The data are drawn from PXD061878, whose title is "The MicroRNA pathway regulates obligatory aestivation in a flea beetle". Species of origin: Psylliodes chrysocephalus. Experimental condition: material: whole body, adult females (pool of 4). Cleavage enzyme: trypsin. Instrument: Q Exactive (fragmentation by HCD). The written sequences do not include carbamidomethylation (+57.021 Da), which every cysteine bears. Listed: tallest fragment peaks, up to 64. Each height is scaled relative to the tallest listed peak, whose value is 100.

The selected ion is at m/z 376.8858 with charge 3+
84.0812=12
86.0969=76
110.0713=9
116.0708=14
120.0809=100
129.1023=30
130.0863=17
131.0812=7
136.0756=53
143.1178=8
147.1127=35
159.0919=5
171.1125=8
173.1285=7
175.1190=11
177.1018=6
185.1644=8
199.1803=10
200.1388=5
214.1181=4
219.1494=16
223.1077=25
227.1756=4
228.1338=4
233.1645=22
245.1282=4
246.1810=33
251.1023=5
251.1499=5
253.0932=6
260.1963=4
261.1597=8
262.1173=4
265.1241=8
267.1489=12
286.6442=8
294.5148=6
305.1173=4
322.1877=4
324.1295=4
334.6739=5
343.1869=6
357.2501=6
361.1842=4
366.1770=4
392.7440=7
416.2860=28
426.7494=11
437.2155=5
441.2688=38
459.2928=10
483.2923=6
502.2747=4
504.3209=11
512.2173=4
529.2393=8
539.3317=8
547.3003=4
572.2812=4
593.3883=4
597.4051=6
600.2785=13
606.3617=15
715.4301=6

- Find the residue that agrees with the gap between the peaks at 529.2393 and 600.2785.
  gap=71.0392; residue=alanine (A); residue mass=71.0371

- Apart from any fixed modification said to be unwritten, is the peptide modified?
  The answer is no.

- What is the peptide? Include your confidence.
    YLHDALGIVK - 0.99

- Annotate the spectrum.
  84.08 imm(K-NH3)
86.10 imm(L/I)
110.07 imm(H)
129.10 y1-H2O
130.09 y1-NH3
136.08 imm(Y)
147.11 y1
246.18 y2
265.12 b4 2+
324.13 int(HDA)
366.18 int(LHD)
416.29 y4
426.75 y8 2+
437.22 int(LHDA)
483.29 y9 2+
529.24 b4
572.28 a5
600.28 b5
715.43 y7

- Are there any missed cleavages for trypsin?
  No missed sites.

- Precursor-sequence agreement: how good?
  The error is +1.5 ppm relative to the theoretical m/z of 376.8852.

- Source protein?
  Vacuolar protein sorting-associated protein 35 (PSYICH_LOCUS8854, A0A9P0GF31), residues 17 to 26.